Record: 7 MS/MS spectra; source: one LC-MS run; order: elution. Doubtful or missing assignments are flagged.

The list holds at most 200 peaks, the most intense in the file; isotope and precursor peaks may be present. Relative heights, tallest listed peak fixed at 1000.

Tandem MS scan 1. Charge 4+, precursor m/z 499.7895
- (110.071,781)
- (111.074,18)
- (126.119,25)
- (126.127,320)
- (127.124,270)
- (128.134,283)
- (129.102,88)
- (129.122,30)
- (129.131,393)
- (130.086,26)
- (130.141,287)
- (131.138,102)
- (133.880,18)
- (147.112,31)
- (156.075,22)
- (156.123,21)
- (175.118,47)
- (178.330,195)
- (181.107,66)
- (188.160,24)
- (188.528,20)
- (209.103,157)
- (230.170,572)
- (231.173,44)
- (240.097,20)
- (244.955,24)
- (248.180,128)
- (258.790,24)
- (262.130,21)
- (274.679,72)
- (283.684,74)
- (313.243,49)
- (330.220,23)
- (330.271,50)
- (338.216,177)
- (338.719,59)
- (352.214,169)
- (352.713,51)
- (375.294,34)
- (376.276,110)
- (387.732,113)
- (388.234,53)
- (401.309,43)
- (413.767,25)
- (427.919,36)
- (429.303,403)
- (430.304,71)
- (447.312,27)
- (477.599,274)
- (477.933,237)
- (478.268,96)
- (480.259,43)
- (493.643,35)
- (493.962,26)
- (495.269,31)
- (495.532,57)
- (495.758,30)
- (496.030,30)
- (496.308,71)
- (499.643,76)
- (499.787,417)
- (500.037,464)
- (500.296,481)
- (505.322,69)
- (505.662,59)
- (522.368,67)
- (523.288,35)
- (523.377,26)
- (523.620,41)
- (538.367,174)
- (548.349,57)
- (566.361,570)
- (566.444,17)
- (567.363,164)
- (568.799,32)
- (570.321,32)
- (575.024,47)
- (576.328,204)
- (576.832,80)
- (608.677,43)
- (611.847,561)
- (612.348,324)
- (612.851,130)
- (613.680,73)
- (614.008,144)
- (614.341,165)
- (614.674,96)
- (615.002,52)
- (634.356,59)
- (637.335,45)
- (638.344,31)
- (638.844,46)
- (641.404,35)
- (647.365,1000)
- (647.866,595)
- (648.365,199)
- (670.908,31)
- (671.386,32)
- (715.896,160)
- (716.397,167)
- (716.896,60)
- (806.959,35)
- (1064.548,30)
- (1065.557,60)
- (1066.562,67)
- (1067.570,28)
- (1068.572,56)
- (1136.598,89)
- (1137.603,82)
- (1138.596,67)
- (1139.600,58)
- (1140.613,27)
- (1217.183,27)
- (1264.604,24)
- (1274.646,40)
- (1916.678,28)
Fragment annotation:
| m/z | ion |
|---|---|
| 110.07 | immonium H |
| 111.07 | immonium H iso1 |
| 126.12 | reporter |
| 126.13 | reporter |
| 127.12 | reporter |
| 128.13 | reporter |
| 129.13 | reporter |
| 130.14 | reporter |
| 131.14 | reporter |
| 181.11 | internal AH-CO |
| 209.10 | internal AH |
| 230.17 | tag ion |
| 231.17 | tag ion iso1 |
| 274.68 | b3-H2O++ |
| 283.68 | b3++ |
| 330.27 | a1 |
| 352.21 | b4++ |
| 352.71 | b4++ iso1 |
| 376.28 | y1 |
| 387.73 | b5++ |
| 388.23 | b5++ iso1 |
| 401.31 | a2 |
| 429.30 | b2 |
| 430.30 | b2 iso1 |
| 477.60 | y8+++ |
| 477.93 | y8+++ iso1 |
| 478.27 | y8+++ iso2 |
| 495.53 | precursor-NH3++++ |
| 496.31 | y4++ |
| 499.79 | precursor++++ |
| 500.04 | precursor++++ iso1 |
| 505.32 | y2 |
| 523.29 | y9+++ |
| 523.62 | y9+++ iso1 |
| 538.37 | a3 |
| 548.35 | b3-H2O |
| 566.36 | b3 |
| 567.36 | b3 iso1 |
| 576.33 | y5++ |
| 576.83 | y5++ iso1 |
| 611.85 | y6++ |
| 612.35 | y6++ iso1 |
| 612.85 | y6++ iso2 |
| 634.36 | y3 |
| 647.37 | y7++ |
| 647.87 | y7++ iso1 |
| 648.37 | y7++ iso2 |
| 715.90 | y8++ |
| 716.40 | y8++ iso1 |
| 716.90 | y8++ iso2 |
Possible sequences:
1) K[+229.1629]AHHAAC[+57.0215]K[+229.1629]EEK[+229.1629] - 98%
PTMs: a TMT 6/10/11-plex tag on K1, carbamidomethylation on C7, a TMT 6/10/11-plex tag on K8 and a TMT 6/10/11-plex tag on K11 | Chemical formula: C78[13C]12H149N22[15N]3O23S | Matched intensity: 74% | Cleavages seen: 9 of 10 | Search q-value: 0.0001 | Taxon: Homo sapiens

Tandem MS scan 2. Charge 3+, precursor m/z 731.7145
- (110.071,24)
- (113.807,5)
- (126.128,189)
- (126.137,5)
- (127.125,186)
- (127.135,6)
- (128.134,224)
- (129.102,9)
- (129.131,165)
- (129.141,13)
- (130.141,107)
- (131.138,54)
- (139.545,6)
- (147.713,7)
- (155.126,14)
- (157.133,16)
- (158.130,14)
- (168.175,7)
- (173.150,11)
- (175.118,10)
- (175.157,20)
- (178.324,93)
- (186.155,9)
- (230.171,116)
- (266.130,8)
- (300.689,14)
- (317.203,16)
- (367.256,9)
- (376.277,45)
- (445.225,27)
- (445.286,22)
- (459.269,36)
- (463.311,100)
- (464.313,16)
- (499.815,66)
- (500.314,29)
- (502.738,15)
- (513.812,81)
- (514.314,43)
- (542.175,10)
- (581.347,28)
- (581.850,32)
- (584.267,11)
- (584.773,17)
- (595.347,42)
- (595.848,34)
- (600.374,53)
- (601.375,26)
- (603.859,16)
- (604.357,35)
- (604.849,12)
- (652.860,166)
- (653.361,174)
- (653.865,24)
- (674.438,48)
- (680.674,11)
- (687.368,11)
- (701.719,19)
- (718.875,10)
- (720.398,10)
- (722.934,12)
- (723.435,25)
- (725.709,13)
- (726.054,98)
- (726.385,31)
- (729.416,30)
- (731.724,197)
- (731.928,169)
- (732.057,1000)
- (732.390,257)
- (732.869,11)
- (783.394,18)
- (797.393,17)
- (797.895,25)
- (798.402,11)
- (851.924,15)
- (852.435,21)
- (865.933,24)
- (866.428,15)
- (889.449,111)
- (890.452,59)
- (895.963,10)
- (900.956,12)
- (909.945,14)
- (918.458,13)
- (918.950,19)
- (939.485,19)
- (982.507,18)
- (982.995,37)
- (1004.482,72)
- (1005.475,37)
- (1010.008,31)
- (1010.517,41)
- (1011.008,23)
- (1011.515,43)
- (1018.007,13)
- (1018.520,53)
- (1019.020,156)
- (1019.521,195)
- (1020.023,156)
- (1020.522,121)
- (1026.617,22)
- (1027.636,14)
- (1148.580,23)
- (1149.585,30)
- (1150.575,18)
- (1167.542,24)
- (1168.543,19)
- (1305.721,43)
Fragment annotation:
| m/z | ion |
|---|---|
| 110.07 | immonium H |
| 126.13 | reporter |
| 127.13 | reporter |
| 127.14 | reporter |
| 128.13 | reporter |
| 129.13 | reporter |
| 129.14 | reporter |
| 130.14 | reporter |
| 131.14 | reporter |
| 230.17 | tag ion |
| 300.69 | y3++ |
| 317.20 | b1 |
| 376.28 | y1 |
| 445.23 | y5++ |
| 445.29 | b4++ |
| 463.31 | y2 |
| 464.31 | y2 iso1 |
| 502.74 | y6++ |
| 513.81 | b5++ |
| 514.31 | b5++ iso1 |
| 584.27 | y7++ |
| 595.35 | b6++ |
| 595.85 | b6++ iso1 |
| 600.37 | y3 |
| 601.38 | y3 iso1 |
| 652.86 | b7++ |
| 653.36 | b7++ iso1 |
| 653.87 | b7++ iso2 |
| 725.71 | precursor-H2O+++ |
| 726.05 | precursor-NH3+++ |
| 726.39 | precursor-NH3+++ iso1 |
| 729.42 | y4 |
| 731.72 | precursor+++ |
| 797.39 | b9++ |
| 797.90 | b9++ iso1 |
| 798.40 | b9++ iso2 |
| 865.93 | b10++ |
| 866.43 | b10++ iso1 |
| 889.45 | y5 |
| 890.45 | y5 iso1 |
| 1004.48 | y6 |
| 1026.62 | b5 |
| 1167.54 | y7 |
| 1168.54 | y7 iso1 |
Possible sequences:
1) [+229.1629]-SSK[+229.1629]QHYN[+0.9840]C[+57.0215]EHSK[+229.1629] - 99%
PTMs: a TMT 6/10/11-plex tag on the N-terminus, a TMT 6/10/11-plex tag on K3, deamidation on N7, carbamidomethylation on C8 and a TMT 6/10/11-plex tag on K12 | Chemical formula: C85[13C]12H152N23[15N]3O29S | Matched intensity: 46% | Cleavages seen: 9 of 11 | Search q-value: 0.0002 | Taxon: Homo sapiens

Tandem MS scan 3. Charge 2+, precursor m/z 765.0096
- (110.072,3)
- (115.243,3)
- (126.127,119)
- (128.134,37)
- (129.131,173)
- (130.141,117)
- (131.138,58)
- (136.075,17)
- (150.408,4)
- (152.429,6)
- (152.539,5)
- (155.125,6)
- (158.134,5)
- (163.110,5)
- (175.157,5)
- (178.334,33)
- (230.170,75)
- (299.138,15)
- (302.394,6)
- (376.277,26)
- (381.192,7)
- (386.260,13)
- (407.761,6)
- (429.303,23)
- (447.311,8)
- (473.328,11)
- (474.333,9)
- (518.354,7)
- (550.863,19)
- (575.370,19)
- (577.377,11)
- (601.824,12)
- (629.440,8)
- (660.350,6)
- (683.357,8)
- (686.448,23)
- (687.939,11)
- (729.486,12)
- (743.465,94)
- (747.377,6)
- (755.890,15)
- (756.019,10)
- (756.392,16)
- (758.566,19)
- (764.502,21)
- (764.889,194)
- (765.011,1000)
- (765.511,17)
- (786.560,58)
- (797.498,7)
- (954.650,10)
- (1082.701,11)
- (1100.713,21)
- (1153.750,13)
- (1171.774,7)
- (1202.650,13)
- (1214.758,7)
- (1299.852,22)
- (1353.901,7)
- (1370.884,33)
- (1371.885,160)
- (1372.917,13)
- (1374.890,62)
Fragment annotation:
| m/z | ion |
|---|---|
| 126.13 | reporter |
| 128.13 | reporter |
| 129.13 | reporter |
| 130.14 | reporter |
| 131.14 | reporter |
| 230.17 | tag ion |
| 376.28 | y1 |
| 429.30 | b2 |
| 447.31 | y2 |
| 518.35 | y3 |
| 550.86 | y7++ |
| 575.37 | y4 |
| 577.38 | b8++ |
| 729.49 | y8++ |
| 743.47 | y6 |
| 756.02 | precursor-H2O++ |
| 758.57 | a3 |
| 765.01 | precursor++ |
| 765.51 | precursor++ iso1 |
| 786.56 | b3 |
| 954.65 | b5 |
| 1082.70 | b7 |
| 1100.71 | y7 |
| 1153.75 | b8 |
Possible sequences:
1) AK[+229.1629]K[+229.1629]PAGAAK[+229.1629] - 99%
PTMs: a TMT 6/10/11-plex tag on K2, a TMT 6/10/11-plex tag on K3 and a TMT 6/10/11-plex tag on K9 | Chemical formula: C61[13C]12H128N15[15N]3O16 | Matched intensity: 71% | Cleavages seen: 7 of 8 | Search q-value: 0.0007 | Taxon: Homo sapiens

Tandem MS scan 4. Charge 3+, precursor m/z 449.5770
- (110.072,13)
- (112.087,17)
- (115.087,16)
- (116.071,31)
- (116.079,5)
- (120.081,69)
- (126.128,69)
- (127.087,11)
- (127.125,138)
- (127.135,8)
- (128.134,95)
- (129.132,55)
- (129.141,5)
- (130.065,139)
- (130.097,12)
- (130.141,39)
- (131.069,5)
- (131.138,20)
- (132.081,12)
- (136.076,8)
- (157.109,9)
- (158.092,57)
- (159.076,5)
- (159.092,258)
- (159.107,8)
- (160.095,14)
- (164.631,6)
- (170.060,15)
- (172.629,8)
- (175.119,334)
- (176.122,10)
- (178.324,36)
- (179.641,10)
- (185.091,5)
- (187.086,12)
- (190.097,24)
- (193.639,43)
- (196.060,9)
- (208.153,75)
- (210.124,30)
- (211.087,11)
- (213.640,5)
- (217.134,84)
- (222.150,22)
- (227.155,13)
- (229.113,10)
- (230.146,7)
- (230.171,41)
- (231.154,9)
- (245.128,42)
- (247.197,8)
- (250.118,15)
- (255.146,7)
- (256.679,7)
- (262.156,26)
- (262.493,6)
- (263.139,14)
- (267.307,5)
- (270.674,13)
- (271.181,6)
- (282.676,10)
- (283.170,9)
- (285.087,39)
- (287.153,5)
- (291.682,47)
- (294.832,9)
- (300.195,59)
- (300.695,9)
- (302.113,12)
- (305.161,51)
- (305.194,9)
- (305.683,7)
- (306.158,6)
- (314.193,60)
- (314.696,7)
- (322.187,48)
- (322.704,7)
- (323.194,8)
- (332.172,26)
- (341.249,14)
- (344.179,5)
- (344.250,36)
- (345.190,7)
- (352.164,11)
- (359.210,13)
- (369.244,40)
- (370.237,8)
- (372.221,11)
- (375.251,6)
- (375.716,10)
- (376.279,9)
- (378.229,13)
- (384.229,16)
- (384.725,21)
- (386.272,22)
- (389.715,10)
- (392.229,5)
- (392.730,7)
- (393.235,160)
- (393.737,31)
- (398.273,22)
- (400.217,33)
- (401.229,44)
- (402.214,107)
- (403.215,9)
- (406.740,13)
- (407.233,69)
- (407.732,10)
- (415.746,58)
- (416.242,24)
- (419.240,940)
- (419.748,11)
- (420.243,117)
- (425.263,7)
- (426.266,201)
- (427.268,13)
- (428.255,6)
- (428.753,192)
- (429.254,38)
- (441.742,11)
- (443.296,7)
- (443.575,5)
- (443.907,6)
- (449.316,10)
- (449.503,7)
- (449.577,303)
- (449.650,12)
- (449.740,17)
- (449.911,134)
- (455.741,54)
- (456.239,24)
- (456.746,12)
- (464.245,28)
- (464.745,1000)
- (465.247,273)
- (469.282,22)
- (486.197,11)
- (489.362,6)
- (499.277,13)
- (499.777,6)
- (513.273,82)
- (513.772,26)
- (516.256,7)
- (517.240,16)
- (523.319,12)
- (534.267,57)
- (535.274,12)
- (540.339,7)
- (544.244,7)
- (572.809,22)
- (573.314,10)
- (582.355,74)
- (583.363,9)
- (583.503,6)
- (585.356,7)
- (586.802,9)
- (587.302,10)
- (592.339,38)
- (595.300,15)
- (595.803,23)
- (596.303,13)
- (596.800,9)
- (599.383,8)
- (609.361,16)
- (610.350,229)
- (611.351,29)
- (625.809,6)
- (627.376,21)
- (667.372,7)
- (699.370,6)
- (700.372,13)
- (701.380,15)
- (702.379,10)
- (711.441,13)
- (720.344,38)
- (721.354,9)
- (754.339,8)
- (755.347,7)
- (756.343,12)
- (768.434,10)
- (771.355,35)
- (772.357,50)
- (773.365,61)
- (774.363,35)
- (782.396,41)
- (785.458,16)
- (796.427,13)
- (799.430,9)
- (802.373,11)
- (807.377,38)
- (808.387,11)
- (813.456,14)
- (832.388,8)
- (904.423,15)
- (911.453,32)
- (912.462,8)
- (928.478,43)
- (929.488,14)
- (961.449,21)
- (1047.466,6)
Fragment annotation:
| m/z | ion |
|---|---|
| 112.09 | immonium R-NH3 |
| 120.08 | immonium F |
| 126.13 | reporter |
| 127.13 | reporter |
| 127.14 | reporter |
| 128.13 | reporter |
| 129.13 | reporter |
| 129.14 | reporter |
| 130.14 | reporter |
| 131.14 | reporter |
| 157.11 | y1-H2O |
| 158.09 | y1-NH3 |
| 159.09 | immonium W |
| 160.10 | immonium W iso1 |
| 175.12 | y1 |
| 176.12 | y1 iso1 |
| 185.09 | internal PS |
| 193.64 | b1++ |
| 210.12 | y3++ |
| 213.64 | b2-NH3++ |
| 217.13 | internal PF-CO |
| 222.15 | b2++ |
| 230.17 | tag ion |
| 245.13 | internal PF |
| 270.67 | b3++ |
| 302.11 | internal WD |
| 305.16 | y2-NH3 |
| 305.68 | b4-NH3++ |
| 314.19 | b4++ |
| 314.70 | b4++ iso1 |
| 322.19 | y2 |
| 323.19 | y2 iso1 |
| 352.16 | y5-NH3++ |
| 386.27 | b1 |
| 401.23 | y3-H2O |
| 402.21 | y3-NH3 |
| 403.22 | y3-NH3 iso1 |
| 407.23 | b5++ |
| 407.73 | b5++ iso1 |
| 419.24 | y3 |
| 420.24 | y3 iso1 |
| 426.27 | b2-NH3 |
| 427.27 | b2-NH3 iso1 |
| 443.30 | b2 |
| 443.58 | precursor-H2O+++ |
| 443.91 | precursor-H2O+++ iso1 |
| 449.58 | precursor+++ |
| 449.91 | precursor+++ iso1 |
| 455.74 | b6-H2O++ |
| 456.24 | b6-H2O++ iso1 |
| 456.75 | b6-H2O++ iso2 |
| 464.75 | b6++ |
| 465.25 | b6++ iso1 |
| 486.20 | internal PSWD |
| 513.27 | b7++ |
| 513.77 | b7++ iso1 |
| 516.26 | y4-H2O |
| 517.24 | y4-NH3 |
| 523.32 | b3-NH3 |
| 534.27 | y4 |
| 535.27 | y4 iso1 |
| 586.80 | b8++ |
| 587.30 | b8++ iso1 |
| 599.38 | a4 |
| 609.36 | b4-H2O |
| 610.35 | b4-NH3 |
| 611.35 | b4-NH3 iso1 |
| 627.38 | b4 |
| 720.34 | y5 |
| 721.35 | y5 iso1 |
| 785.46 | a5 |
| 796.43 | b5-NH3 |
| 807.38 | y6 |
| 808.39 | y6 iso1 |
| 813.46 | b5 |
| 904.42 | y7 |
| 911.45 | b6-NH3 |
| 912.46 | b6-NH3 iso1 |
| 928.48 | b6 |
| 929.49 | b6 iso1 |
| 961.45 | y8 |
Possible sequences:
1) [+229.1629]-RGPSWDPFR - 99%
PTMs: a TMT 6/10/11-plex tag on the N-terminus | Chemical formula: C59[13C]4H92N17[15N]O15 | Matched intensity: 71% | Cleavages seen: 8 of 8 | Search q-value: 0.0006 | Taxon: Homo sapiens | Specificity: one end was not made by the enzyme

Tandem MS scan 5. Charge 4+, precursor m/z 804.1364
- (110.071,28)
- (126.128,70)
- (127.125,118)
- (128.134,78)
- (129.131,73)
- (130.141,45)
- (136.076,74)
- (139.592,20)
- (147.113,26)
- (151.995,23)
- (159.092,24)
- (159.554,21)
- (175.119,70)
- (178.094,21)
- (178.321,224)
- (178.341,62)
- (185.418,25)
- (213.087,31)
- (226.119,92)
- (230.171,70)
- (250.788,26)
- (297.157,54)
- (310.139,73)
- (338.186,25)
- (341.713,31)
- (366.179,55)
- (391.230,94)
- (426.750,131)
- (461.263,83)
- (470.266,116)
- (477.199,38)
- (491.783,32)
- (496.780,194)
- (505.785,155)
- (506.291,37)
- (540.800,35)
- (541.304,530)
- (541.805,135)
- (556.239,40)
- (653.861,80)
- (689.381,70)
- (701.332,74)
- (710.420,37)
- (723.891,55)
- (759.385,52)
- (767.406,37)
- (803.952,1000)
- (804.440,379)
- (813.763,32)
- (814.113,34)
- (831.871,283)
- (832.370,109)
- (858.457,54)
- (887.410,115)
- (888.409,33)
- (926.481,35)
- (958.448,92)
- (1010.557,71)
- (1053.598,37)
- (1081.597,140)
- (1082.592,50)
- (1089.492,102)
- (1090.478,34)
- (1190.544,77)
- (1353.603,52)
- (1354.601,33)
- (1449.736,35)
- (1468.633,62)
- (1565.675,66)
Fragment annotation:
| m/z | ion |
|---|---|
| 110.07 | immonium H |
| 126.13 | reporter |
| 127.13 | reporter |
| 128.13 | reporter |
| 129.13 | reporter |
| 130.14 | reporter |
| 136.08 | immonium Y |
| 159.09 | immonium W |
| 175.12 | y1 |
| 213.09 | internal PD |
| 226.12 | internal PQ |
| 230.17 | tag ion |
| 297.16 | internal APQ |
| 310.14 | internal PPD |
| 338.19 | y2 |
| 391.23 | b5++ |
| 426.75 | b6++ |
| 461.26 | b7-H2O++ |
| 470.27 | b7++ |
| 477.20 | internal PDYT |
| 496.78 | b8-H2O++ |
| 505.79 | b8++ |
| 506.29 | b8++ iso1 |
| 541.30 | b9++ |
| 541.81 | b9++ iso1 |
| 653.86 | b11++ |
| 689.38 | b12++ |
| 701.33 | y5 |
| 710.42 | b4 |
| 723.89 | b13-H2O++ |
| 767.41 | b14-H2O++ |
| 831.87 | y13++ |
| 832.37 | y13++ iso1 |
| 887.41 | y6 |
| 888.41 | y6 iso1 |
| 958.45 | y7 |
| 1010.56 | b8 |
| 1081.60 | b9 |
| 1082.59 | b9 iso1 |
| 1089.49 | y8 |
| 1190.54 | y9 |
| 1353.60 | y10 |
| 1354.60 | y10 iso1 |
| 1468.63 | y11 |
| 1565.68 | y12 |
Possible sequences:
1) K[+229.1629]QSHAASAAPQASSPPDYTMAWAEYYR - 80%
2) [+229.1629]-KQSHAASAAPQASSPPDYTMAWAEYYR - 20%
Positional isomers that this scan does not fully resolve.
Taxon: Homo sapiens

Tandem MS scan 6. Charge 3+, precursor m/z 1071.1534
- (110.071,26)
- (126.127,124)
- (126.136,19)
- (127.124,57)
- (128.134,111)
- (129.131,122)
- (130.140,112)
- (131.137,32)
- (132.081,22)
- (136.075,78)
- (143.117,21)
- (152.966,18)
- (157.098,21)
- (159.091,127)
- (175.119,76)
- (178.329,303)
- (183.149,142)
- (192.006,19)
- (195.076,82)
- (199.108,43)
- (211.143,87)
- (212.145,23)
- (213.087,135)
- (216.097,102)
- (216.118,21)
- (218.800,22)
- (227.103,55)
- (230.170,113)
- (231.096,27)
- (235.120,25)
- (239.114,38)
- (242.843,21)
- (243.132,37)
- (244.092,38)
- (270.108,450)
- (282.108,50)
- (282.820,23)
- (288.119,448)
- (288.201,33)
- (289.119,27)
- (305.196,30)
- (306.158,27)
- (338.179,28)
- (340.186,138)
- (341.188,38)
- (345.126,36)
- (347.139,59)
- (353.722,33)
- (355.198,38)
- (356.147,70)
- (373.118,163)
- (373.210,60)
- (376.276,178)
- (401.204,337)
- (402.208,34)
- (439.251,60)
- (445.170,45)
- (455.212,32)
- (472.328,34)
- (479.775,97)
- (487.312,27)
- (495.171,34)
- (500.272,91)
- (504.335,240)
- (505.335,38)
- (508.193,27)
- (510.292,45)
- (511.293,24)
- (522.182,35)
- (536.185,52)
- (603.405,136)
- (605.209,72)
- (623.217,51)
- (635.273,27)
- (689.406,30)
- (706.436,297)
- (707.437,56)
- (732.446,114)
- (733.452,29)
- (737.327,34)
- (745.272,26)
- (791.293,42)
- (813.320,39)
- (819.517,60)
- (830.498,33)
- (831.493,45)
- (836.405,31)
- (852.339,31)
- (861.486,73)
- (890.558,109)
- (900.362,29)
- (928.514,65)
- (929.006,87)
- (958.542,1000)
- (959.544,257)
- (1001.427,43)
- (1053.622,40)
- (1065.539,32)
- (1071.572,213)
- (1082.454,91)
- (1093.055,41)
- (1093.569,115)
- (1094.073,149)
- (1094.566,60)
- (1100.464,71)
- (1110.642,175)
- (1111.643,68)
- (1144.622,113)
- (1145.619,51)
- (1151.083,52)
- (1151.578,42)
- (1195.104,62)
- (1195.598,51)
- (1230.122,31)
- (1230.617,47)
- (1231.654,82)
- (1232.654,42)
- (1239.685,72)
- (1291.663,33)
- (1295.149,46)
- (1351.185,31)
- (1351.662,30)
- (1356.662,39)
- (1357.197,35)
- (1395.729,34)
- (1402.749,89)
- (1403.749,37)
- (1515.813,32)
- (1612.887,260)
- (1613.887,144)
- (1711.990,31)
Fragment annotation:
| m/z | ion |
|---|---|
| 126.13 | reporter |
| 126.14 | reporter |
| 127.12 | reporter |
| 128.13 | reporter |
| 129.13 | reporter |
| 130.14 | reporter |
| 131.14 | reporter |
| 136.08 | immonium Y |
| 159.09 | immonium W |
| 216.10 | b2 |
| 230.17 | tag ion |
| 347.14 | b3 |
| 356.15 | internal PEE |
| 373.12 | internal PDC[+57.0215] |
| 376.28 | y1 |
| 455.21 | internal PEEV |
| 479.78 | y6++ |
| 487.31 | y2-NH3 |
| 495.17 | internal TDYD |
| 504.34 | y2 |
| 505.34 | y2 iso1 |
| 522.18 | internal DYDQ |
| 536.19 | internal PDC[+57.0215]Y |
| 603.41 | y3 |
| 623.22 | internal PDC[+57.0215]YS |
| 732.45 | y4 |
| 733.45 | y4 iso1 |
| 861.49 | y5 |
| 958.54 | y6 |
| 959.54 | y6 iso1 |
| 1144.62 | y7 |
| 1145.62 | y7 iso1 |
| 1231.65 | y8 |
| 1232.65 | y8 iso1 |
Possible sequences:
1) SQMYSTDYDQILPDC[+57.0215]YSWPEEVQK[+229.1629] - 90%
PTMs: carbamidomethylation on C15 and a TMT 6/10/11-plex tag on K24 | Chemical formula: C139[13C]4H208N31[15N]O48S2 | Matched intensity: 37% | Cleavages seen: 10 of 23 | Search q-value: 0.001 | Taxon: Homo sapiens

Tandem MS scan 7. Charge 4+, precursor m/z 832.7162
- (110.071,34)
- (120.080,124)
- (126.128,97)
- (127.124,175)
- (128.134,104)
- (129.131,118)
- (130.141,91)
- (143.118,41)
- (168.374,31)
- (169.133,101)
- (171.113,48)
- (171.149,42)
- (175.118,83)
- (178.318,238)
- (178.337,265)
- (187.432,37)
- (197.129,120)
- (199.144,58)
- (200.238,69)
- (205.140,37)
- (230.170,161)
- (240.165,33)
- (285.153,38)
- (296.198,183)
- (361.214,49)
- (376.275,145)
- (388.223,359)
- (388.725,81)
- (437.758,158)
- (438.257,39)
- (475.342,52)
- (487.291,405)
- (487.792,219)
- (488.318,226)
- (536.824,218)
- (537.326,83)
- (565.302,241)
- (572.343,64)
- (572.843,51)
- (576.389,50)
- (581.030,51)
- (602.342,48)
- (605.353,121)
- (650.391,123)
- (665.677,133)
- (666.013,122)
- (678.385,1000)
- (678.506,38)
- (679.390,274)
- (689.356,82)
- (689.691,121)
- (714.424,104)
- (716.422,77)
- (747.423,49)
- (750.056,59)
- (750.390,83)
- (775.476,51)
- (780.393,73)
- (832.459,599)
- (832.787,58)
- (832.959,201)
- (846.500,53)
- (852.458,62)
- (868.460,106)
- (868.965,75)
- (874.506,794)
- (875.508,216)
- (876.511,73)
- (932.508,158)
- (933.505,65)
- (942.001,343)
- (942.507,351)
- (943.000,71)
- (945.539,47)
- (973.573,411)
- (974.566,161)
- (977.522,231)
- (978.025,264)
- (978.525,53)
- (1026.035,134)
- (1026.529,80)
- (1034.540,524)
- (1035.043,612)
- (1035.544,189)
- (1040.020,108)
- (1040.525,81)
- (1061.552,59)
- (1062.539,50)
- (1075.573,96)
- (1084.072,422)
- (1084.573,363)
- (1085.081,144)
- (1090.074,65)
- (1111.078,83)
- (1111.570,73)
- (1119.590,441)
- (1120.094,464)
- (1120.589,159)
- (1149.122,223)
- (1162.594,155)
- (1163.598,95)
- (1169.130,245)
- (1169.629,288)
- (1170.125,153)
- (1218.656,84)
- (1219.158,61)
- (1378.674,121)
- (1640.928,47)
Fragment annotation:
| m/z | ion |
|---|---|
| 120.08 | immonium F |
| 126.13 | reporter |
| 127.12 | reporter |
| 128.13 | reporter |
| 129.13 | reporter |
| 130.14 | reporter |
| 143.12 | internal GI-CO |
| 171.11 | internal GI |
| 171.15 | internal VV-CO |
| 175.12 | y1 |
| 199.14 | internal VV |
| 230.17 | tag ion |
| 361.21 | b1 |
| 488.32 | y4 |
| 565.30 | b3 |
| 650.39 | a4 |
| 678.39 | b4 |
| 679.39 | b4 iso1 |
| 716.42 | y6 |
| 868.46 | y13++ |
| 868.97 | y13++ iso1 |
| 932.51 | y8 |
| 933.51 | y8 iso1 |
| 942.00 | y14++ |
| 942.51 | y14++ iso1 |
| 943.00 | y14++ iso2 |
| 977.52 | y15++ |
| 978.03 | y15++ iso1 |
| 978.53 | y15++ iso2 |
| 1026.04 | y16-NH3++ |
| 1026.53 | y16-NH3++ iso1 |
| 1034.54 | y16++ |
| 1035.04 | y16++ iso1 |
| 1035.54 | y16++ iso2 |
| 1061.55 | y9 |
| 1075.57 | y17-NH3++ |
| 1084.07 | y17++ |
| 1084.57 | y17++ iso1 |
| 1085.08 | y17++ iso2 |
| 1111.08 | y18-NH3++ |
| 1119.59 | y18++ |
| 1120.09 | y18++ iso1 |
| 1120.59 | y18++ iso2 |
| 1162.59 | y10 |
| 1163.60 | y10 iso1 |
| 1169.13 | y19++ |
| 1169.63 | y19++ iso1 |
| 1170.13 | y19++ iso2 |
| 1218.66 | y20++ |
| 1219.16 | y20++ iso1 |
| 1378.67 | y12 |
Possible sequences:
1) [+229.1629]-MFGIP[+15.9949]VVVAVNAFK[+229.1629]TDTESELDLISR isolated at M+2 - 90%
PTMs: a TMT 6/10/11-plex tag on the N-terminus, oxidation on P5 and a TMT 6/10/11-plex tag on K14 | Chemical formula: C144[13C]8H247N33[15N]2O45S | Matched intensity: 56% | Cleavages seen: 18 of 25 | Taxon: Homo sapiens

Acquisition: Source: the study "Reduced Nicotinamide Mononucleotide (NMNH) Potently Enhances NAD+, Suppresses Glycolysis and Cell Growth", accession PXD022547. This one is from Homo sapiens. Proteins extracted in 8 M urea, reduced, alkylated, trypsin digested 14 h, TMT sixplex labelled, pooled, desalted, HPLC fractionated; nano-LC-MS/MS on Orbitrap Fusion Lumos in data-dependent acquisition. Conditions of this sample: material: cultured cells. Protease used: trypsin. Setup: Orbitrap Fusion Lumos, HCD.